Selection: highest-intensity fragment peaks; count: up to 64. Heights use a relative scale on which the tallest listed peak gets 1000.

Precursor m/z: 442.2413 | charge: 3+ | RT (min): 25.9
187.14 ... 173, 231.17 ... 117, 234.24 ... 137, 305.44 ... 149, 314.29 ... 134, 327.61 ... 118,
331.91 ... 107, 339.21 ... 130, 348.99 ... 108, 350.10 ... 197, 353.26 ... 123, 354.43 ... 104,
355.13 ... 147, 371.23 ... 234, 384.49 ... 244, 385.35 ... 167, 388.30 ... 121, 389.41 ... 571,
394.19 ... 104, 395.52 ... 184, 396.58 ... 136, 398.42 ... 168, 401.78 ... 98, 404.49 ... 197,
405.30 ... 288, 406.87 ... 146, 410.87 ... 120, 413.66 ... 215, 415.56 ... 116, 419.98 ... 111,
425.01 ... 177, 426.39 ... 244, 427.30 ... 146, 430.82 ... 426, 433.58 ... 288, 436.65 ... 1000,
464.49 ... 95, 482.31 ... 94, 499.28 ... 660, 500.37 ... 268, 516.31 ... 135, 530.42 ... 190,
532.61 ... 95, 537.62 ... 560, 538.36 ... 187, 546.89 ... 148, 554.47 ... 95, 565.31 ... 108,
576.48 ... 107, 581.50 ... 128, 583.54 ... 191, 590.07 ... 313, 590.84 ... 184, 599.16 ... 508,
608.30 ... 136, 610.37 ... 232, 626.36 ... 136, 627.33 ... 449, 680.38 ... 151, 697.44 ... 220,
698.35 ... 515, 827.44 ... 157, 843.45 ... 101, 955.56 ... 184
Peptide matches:
1. NRIDQAQKHSK, 0.99
Precursor error: +1.0 ppm | Intensity explained: 21% | Bonds covered: 3 of 10 | Source protein: Troponin T, fast skeletal muscle (TNNT3, A0ABM5FL80) | Position in protein: 216-226 | Species: Pogona vitticeps
Marked peaks: 234.24: y2, 314.29: y5^2+ or b5^2+, 371.23: y3, 413.66: y7^2+ or b7^2+, 482.31: y4-NH3 or b4-NH3, 499.28: y4 or b4, 590.07: b10^2+, 627.33: y5 or b5, 680.38: b6-H2O or y6-H2O, 698.35: y6 or b6

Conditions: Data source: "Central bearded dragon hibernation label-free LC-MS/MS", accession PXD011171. organism=Pogona vitticeps. Digestion protease: trypsin. The mass spectrometer used for acquisition was Orbitrap Fusion Lumos. Low-resolution MS/MS; allow 0.5 m/z on fragment masses.